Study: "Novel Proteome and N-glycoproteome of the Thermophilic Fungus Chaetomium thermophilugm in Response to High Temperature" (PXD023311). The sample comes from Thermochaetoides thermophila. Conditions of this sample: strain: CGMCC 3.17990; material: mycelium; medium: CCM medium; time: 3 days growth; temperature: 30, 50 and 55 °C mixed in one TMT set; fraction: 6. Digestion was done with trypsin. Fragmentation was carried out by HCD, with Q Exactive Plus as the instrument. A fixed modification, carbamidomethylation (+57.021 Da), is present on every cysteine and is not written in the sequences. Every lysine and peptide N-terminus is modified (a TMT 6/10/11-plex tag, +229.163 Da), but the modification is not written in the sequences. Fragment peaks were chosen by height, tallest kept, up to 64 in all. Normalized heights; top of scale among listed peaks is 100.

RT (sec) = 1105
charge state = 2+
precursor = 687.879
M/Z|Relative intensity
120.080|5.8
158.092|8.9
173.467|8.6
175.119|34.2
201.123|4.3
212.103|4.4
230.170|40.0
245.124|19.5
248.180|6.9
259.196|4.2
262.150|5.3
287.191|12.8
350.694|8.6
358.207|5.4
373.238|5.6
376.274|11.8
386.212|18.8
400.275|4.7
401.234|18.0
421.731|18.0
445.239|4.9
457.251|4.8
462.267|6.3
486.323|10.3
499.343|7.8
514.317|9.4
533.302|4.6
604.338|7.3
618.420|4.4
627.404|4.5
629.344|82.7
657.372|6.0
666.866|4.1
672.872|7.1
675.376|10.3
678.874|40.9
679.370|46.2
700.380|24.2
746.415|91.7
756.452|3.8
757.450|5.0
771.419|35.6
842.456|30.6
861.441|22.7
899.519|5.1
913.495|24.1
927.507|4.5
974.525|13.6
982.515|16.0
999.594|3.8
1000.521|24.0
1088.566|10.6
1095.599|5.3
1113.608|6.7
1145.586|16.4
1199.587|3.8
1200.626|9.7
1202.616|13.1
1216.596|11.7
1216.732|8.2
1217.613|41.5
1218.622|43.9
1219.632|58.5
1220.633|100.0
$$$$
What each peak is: y1 +R at 175.12; y2 +S at 262.15; y4 +SL at 462.27; y5 +A at 533.30; y6 +A at 604.34; y7 +A at 675.38; y8 +A at 746.42; y9 +N(+0.98) at 861.44; y10 +L at 974.53; y11 +N at 1088.57; b1 +G at 287.19; b2 +N at 401.23; b3 +L at 514.32; b4 +N(+0.98) at 629.34; b5 +A at 700.38; b6 +A at 771.42; b7 +A at 842.46; b8 +A at 913.50; b9 +S at 1000.52; b10 +L at 1113.61; y1-17 at 158.09; y2-17 at 245.12; y3-17 at 358.21; y4-17 at 445.24; y7-18 at 657.37; b9-18 at 982.52; b10-18 at 1095.60; a1 at 259.20; a2 at 373.24; a3 at 486.32; precursor-18^2 at 678.87; precursor-17^2 at 679.37; SL internal at 201.12; whole tag at 230.17
Best match: GNLN(+0.98)AAAASLSR (99%)
Mods: deamidation on N4
Chemical formula: C54[13C]4H100N17[15N]O20
Matched intensity: 61%
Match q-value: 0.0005
Protein match: Putative transporter protein (CTHT_0019260, G0S312)
Organism: Chaetomium thermophilum
Neutral mass: 1373.743 Da